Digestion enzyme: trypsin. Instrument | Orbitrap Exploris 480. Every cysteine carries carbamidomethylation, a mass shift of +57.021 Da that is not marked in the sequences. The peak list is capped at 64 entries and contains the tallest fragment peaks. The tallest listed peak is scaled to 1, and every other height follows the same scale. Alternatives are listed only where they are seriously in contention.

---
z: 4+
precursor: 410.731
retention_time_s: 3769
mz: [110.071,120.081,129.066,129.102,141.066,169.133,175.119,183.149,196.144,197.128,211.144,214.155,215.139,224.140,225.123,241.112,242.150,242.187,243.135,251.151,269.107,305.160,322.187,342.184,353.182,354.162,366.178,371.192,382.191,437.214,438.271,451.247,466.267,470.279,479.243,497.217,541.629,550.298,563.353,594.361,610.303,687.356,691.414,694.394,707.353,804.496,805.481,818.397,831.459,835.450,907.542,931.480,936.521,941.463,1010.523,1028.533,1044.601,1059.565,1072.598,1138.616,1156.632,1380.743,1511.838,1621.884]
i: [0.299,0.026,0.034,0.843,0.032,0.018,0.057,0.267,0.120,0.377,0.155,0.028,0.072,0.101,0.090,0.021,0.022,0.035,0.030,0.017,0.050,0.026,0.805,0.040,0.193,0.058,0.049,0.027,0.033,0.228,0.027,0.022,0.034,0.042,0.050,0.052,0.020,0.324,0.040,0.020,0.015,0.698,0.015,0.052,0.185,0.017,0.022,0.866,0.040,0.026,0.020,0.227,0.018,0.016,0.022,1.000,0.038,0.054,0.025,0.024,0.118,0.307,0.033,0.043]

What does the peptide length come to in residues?
Peptide length = 13 residues.

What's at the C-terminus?
R = arginine.

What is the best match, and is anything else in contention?
QLELKPIMHLDFR
Confidence in the match: 0.99

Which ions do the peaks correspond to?
imm. H at 110.071; imm. F at 120.081; y1 at 175.119; int(PI-CO) at 183.149; int(PI) at 211.144; a2 at 214.155; int(LE-CO) at 215.139; b2-H2O at 224.140; b2-NH3 at 225.123; int(MH-CO) at 241.112; b2 at 242.150; int(LK) at 242.187; int(LE) at 243.135; int(HL) at 251.151; int(MH) at 269.107; y2-NH3 at 305.160; y2 at 322.187; int(PIM) at 342.184; b3-H2O at 353.182; b3-NH3 at 354.162; int(HLD) at 366.178; b3 at 371.192; int(IMH) at 382.191; y3 at 437.214; b4-H2O at 466.267; int(KPIM) at 470.279; int(PIMH) at 479.243; int(MHLD) at 497.217; y4 at 550.298; b5-H2O at 594.361; y5 at 687.356; b6-H2O at 691.414; int(PIMHLD) at 707.353; b7-H2O at 804.496; b7-NH3 at 805.481; y6 at 818.397; y7 at 931.480; b8-NH3 at 936.521; y8-H2O at 1010.523; y8 at 1028.533; b9-H2O at 1072.598; y9-H2O at 1138.616; y9 at 1156.632; y11-H2O at 1380.743; y12 at 1511.838

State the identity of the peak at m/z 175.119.
m/z 175.119 corresponds to y1, i.e. the last residue (R), charge 1+.

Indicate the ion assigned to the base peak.
That's y8 at m/z 1028.533, in other words the last 8 residues (PIMHLDFR), charge 1+.

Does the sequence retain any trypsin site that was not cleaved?
Zero missed sites.